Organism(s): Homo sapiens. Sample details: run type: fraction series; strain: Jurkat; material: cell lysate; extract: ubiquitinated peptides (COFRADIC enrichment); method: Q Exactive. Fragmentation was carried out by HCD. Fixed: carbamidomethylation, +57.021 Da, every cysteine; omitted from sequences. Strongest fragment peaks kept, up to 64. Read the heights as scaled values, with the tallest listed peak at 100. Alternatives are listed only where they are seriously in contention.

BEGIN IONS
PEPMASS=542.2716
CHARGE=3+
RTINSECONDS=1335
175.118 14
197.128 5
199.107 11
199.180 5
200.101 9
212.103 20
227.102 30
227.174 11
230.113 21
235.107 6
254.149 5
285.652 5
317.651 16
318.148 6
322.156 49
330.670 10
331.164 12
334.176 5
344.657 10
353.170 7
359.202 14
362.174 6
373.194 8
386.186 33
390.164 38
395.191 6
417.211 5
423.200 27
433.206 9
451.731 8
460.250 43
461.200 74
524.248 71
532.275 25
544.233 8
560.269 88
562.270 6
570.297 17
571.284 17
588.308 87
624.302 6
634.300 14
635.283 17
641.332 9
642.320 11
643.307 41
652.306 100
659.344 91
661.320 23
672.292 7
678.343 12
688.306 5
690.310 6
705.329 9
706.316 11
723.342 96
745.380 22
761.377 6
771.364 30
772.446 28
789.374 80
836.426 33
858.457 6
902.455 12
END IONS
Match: PEYAVTQLAQTTM(ox)R, almost certain, 99%
Modifications: oxidation on M13 | Formula: C69H113N19O24S | Error: +0.2 ppm | Bonds covered: 12 of 13 | From protein: Stomatin-like protein 2, mitochondrial (STOML2, Q9UJZ1) | Position in protein: 122-135 | Observed mass: 1623.793 Da | Residues whose order the peaks leave open: P1-E2
Ions assigned: 175.118 [y_1 +R] | 322.156 [y_2 +M(ox)] | 423.200 [y_3 +T] | 212.103 [y_3++] | 524.248 [y_4 +T] | 652.306 [y_5 +Q] | 723.342 [y_6 +A] | 362.174 [y_6++] | 836.426 [y_7 +L] | 227.102 [b_2 +PE] | 390.164 [b_3 +Y] | 461.200 [b_4 +A] | 560.269 [b_5 +V] | 661.320 [b_6 +T] | 789.374 [b_7 +Q] | 902.455 [b_8 +L] | 359.202 [y_3-CH4SO] | 460.250 [y_4-CH4SO] | 588.308 [y_5-CH4SO] | 634.300 [y_5-H2O] | 635.283 [y_5-NH3] | 317.651 [y_5-H2O++] | 659.344 [y_6-CH4SO] | 705.329 [y_6-H2O] | 706.316 [y_6-NH3] | 353.170 [y_6-H2O++] | 643.307 [b_6-H2O] | 771.364 [b_7-H2O] | 199.107 [a_2] | 433.206 [a_4] | 532.275 [a_5] | 761.377 [a_7] | 200.101 [int AQ] | 230.113 [int TQ] | 235.107 [int YA] | 334.176 [int YAV]